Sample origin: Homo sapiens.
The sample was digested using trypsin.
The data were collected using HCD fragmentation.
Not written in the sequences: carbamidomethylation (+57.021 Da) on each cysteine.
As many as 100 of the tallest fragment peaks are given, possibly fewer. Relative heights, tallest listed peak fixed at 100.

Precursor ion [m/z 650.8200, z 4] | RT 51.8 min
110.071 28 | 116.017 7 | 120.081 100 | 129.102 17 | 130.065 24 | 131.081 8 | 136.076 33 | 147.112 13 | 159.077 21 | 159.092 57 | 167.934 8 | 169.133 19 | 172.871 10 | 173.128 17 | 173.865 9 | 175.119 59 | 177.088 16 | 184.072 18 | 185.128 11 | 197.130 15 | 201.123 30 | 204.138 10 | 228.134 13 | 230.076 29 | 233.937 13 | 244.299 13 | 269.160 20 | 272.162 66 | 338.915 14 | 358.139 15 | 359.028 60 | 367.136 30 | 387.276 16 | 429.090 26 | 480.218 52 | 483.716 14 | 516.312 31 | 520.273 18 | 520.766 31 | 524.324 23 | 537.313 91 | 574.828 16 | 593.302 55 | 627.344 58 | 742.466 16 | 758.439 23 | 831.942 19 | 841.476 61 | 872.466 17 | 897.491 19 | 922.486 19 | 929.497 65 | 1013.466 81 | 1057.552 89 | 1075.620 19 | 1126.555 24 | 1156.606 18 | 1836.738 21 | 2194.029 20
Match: NDQFGLSHFNWPVQGANYHVLR picked at isotope +1 (prob. 0.85)
Molecular formula: C119H167N35O32
Calculated monoisotopic mass: 2598.2516 Da
Intensity explained: 40%
Bond coverage: 10 of 21
Protein match: Uncharacterized protein C15orf61 (C15orf61, A6NNL5)
Taxon: Homo sapiens
Observed mass: 2599.251 Da (M+1 peak)
Order taken from the database: N1-D2, F4-W11, A16-Y18, V20-L21
Peak identities:
F immonium	120.081
y9	1057.552
y8	929.497
y1	175.119
y11^2+	627.344
W immonium	159.092
y20^4+	593.302
Y immonium	136.076
y9-NH3^2+	520.766
b2	230.076
H immonium	110.071
y4	524.324
y10	1156.606
y7	872.466
y3	387.276
b3	358.139